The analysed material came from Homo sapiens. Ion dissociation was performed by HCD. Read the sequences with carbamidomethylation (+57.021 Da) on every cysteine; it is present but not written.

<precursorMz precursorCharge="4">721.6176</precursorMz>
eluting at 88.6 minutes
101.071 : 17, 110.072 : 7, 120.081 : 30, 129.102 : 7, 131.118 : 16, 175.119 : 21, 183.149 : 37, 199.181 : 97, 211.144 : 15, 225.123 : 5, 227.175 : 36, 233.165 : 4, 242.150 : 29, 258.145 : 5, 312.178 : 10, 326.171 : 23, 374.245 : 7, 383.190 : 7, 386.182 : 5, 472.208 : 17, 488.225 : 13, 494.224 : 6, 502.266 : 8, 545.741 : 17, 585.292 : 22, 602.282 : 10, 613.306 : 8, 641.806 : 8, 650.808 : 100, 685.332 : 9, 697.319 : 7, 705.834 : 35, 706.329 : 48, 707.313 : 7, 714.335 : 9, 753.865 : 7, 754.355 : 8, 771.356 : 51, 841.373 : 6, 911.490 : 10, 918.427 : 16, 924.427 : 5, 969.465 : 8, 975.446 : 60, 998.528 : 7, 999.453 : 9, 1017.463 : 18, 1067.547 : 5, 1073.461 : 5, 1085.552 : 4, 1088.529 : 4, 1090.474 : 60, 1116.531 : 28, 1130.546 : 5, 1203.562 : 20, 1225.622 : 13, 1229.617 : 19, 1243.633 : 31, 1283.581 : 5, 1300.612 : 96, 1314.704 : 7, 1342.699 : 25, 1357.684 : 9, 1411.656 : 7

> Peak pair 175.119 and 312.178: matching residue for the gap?
The step is 137.059; histidine (H) has residue mass 137.059 and matches it.

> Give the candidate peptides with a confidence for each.
LLFLTHGESSTGVLQPLDGFGELCHR
Confidence in the match: 99%

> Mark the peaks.
y11²⁺ at 650.81; a2 at 199.18; y11 at 1300.61; y9 at 1090.47; y8 at 975.45; y6 at 771.36; y12-NH3²⁺ at 706.33; PL-CO internal at 183.15; b2 at 227.18; y12-H2O²⁺ at 705.83; b12 at 1243.63; F immonium at 120.08; LQ internal at 242.15; b13 at 1342.70; PLD internal at 326.17; y4 at 585.29; y1 at 175.12; y10 at 1203.56; y9²⁺ at 545.74; Q immonium at 101.07; y3 at 472.21; y7 at 918.43; PL internal at 211.14; y8²⁺ at 488.23; b12-H2O at 1225.62; y10²⁺ at 602.28; y2 at 312.18; b8 at 911.49; y5 at 714.34; y11-H2O²⁺ at 641.81; a13 at 1314.70; H immonium at 110.07; b9 at 998.53; PLDG internal at 383.19; b3 at 374.25; b10-H2O at 1067.55; TGV internal at 258.15; y6²⁺ at 386.18; y11-NH3 at 1283.58